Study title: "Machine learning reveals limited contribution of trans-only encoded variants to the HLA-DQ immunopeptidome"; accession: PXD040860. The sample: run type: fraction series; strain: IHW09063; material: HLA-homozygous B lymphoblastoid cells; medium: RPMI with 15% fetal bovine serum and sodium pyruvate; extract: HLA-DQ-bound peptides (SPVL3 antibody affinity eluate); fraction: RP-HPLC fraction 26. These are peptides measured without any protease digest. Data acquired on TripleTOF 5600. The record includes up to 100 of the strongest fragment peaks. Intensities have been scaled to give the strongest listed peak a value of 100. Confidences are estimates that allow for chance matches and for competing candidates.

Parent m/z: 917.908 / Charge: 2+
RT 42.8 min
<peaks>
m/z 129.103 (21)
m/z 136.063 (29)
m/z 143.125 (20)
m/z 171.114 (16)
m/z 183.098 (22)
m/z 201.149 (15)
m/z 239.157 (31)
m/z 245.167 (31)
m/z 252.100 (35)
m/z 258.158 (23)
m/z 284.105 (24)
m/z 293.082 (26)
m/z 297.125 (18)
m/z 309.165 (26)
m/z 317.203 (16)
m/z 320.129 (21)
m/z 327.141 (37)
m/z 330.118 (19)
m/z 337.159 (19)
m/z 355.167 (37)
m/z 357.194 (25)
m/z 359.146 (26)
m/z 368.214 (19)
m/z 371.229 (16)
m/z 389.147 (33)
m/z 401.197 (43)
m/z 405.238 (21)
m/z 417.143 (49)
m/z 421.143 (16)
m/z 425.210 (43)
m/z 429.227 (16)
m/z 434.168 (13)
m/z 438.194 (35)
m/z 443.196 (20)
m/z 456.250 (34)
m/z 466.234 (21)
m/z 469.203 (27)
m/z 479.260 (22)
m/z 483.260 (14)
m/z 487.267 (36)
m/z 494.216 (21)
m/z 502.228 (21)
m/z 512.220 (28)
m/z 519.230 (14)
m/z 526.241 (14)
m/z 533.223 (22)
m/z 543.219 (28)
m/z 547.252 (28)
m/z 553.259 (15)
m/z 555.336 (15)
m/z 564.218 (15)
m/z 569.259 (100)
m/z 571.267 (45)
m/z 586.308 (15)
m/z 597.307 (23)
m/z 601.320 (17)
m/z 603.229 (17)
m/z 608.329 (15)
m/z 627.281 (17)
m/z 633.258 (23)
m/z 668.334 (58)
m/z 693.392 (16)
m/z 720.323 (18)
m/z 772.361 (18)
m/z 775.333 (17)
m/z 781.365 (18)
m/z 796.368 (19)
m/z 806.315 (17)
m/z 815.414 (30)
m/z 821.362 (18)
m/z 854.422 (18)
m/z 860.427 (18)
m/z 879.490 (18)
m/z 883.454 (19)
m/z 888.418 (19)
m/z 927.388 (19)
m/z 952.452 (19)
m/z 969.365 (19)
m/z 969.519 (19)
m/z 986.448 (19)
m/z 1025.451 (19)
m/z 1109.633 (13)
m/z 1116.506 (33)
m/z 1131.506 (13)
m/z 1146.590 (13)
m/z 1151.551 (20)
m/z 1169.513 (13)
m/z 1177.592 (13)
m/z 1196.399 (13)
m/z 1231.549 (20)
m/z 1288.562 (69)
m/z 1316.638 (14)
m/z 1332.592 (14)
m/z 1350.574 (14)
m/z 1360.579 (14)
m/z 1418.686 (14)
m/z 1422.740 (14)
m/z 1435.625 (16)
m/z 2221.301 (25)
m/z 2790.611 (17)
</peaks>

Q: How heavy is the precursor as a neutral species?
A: 1833.801 Da [(m/z − 1.00728) × 2].

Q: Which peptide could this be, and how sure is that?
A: GLDNFGDFDWVIENHG
How sure: 0.99
Next best: none

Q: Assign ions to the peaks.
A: 171.114 (b2); 327.141 (y3); 547.252 (b5); 569.259 (y5); 668.334 (y6); 775.333 (y13++); 854.422 (y7); 1116.506 (y9); 1231.549 (y10); 1288.562 (y11); 1435.625 (y12)

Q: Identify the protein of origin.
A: Phosphomevalonate kinase (PMVK, Q15126), residues 157 to 172.

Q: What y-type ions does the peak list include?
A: y3, y5, y6, y7, y9, y10, y11, y12 and y13.

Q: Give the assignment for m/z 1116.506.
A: The signal at m/z 1116.506 is annotated y9: the last 9 residues (FDWVIENHG), charge 1+.